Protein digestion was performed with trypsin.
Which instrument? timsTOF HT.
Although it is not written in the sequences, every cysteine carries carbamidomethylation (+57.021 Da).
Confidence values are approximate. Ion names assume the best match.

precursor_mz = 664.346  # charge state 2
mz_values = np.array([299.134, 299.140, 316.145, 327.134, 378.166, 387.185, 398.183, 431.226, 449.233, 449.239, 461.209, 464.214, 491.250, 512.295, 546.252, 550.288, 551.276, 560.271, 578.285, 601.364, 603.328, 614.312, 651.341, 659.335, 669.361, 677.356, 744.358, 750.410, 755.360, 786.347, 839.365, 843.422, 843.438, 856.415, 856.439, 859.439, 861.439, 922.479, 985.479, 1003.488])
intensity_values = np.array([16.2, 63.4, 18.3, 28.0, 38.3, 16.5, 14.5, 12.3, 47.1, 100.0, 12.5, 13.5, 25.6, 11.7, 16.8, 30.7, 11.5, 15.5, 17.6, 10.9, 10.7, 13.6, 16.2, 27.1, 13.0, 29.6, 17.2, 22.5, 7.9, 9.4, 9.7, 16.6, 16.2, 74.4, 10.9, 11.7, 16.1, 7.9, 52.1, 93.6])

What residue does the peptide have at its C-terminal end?
The residue is leucine or isoleucine (L/I).

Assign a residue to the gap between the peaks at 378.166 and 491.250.
Difference 113.084, in line with leucine or isoleucine (L/I) (residue mass 113.084).

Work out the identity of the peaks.
449.239 [y4] | 550.288 [y5] | 651.341 [y6] | 750.410 [y7] | 378.166 [b3] | 491.250 [b4] | 578.285 [b5] | 677.356 [b6] | 560.271 [b5-18] | 659.335 [b6-18] | 861.439 [b8-18]

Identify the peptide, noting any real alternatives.
VDYLSVTTPYGI [99%]

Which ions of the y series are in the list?
y4, y5, y6 and y7.

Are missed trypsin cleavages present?
Count: 0.

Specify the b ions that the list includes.
b3, b4, b5 and b6.

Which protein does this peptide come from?
Capsid and scaffold protein (A0A6M4B771, Pseudomonas phage), residues 270 to 281.